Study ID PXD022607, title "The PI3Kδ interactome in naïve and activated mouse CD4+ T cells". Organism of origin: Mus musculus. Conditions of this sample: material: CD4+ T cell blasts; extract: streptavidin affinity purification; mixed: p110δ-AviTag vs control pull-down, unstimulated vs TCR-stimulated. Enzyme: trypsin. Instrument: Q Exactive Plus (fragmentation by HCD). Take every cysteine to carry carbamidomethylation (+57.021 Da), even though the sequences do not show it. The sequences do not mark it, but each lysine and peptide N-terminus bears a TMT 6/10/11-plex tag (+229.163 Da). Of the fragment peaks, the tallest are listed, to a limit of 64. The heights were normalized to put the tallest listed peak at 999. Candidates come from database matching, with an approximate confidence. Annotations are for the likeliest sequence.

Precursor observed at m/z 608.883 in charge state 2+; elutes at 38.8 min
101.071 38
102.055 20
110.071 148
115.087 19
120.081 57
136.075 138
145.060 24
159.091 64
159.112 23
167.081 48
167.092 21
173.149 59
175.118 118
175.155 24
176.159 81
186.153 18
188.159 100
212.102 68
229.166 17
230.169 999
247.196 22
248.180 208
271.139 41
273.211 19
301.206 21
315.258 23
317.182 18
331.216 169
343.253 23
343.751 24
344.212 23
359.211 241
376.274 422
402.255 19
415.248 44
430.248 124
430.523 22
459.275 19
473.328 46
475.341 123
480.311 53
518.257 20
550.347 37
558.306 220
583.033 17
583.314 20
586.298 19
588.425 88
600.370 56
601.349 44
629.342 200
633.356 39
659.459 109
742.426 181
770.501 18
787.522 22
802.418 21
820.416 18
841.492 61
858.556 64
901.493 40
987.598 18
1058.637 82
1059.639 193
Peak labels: y1 +K (376.274), y2 +V (475.341), y3 +L (588.425), y4 +A (659.459), y5 +Q (787.522), y6 +A (858.556), b1 +E (359.211), b2 +A (430.248), b3 +Q (558.306), b4 +A (629.342), b5 +L (742.426), b6 +V (841.492), y5-NH3 (770.501), a1 (331.216), a2 (402.255), a4 (601.349), precursor-NH3++ (600.370), internal AQA (271.139), imm Q (101.071), imm E (102.055), whole tag (230.169)
Top hit: EAQALVK
Est. probability: 99%
Matched intensity: 61%
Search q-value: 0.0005
Residues whose order the peaks leave open: none